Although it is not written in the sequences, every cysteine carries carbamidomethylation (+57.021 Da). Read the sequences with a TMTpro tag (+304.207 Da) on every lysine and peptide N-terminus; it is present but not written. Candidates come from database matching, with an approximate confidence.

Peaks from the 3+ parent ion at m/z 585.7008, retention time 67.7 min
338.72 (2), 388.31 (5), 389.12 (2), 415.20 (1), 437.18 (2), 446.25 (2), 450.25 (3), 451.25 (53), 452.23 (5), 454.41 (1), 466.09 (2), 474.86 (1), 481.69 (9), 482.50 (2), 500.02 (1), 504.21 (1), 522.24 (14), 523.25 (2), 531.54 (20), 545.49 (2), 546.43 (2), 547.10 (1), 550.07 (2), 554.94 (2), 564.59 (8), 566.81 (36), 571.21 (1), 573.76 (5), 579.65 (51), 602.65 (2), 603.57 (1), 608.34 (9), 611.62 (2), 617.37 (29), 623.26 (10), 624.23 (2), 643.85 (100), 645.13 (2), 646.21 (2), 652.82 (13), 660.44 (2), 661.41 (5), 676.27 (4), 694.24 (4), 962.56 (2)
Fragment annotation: 437.18 is b6-H2O(2+), 446.25 is b6(2+), 451.25 is y1, 452.23 is y1 iso1, 481.69 is b7(2+), 522.24 is y2, 523.25 is y2 iso1, 531.54 is b8(2+), 566.81 is b9(2+), 579.65 is precursor-H2O(3+), 608.34 is b10-H2O(2+), 617.37 is b10(2+), 623.26 is y3, 624.23 is y3 iso1, 643.85 is b11-H2O(2+), 652.82 is b11(2+), 676.27 is y4-H2O, 694.24 is y4
Best hit: TALSTIAVATAK (prob. 90%)
Mods: only the fixed ones
Elemental formula: C66[13C]14H141N15[15N]4O23
Calculated mass: 1754.0799 Da
Error: +0.4 ppm
Cleavages seen: 6 of 11
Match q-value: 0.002
Protein: Titin (TTN, Q8WZ42)
Location: 654-665
Organism: Homo sapiens
Measured neutral mass: 1754.081 Da
Order taken from the database: T1-I6

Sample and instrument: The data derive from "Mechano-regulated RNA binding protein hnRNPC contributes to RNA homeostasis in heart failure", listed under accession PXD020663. Sample source (organism): Homo sapiens. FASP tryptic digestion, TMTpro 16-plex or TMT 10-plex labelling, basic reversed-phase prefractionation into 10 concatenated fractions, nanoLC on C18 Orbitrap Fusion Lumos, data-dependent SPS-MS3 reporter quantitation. Protease: trypsin. Peptides were fragmented with CID and the spectra were recorded on Orbitrap Fusion Lumos. Fragments were measured at unit resolution, so match them within 0.5 m/z.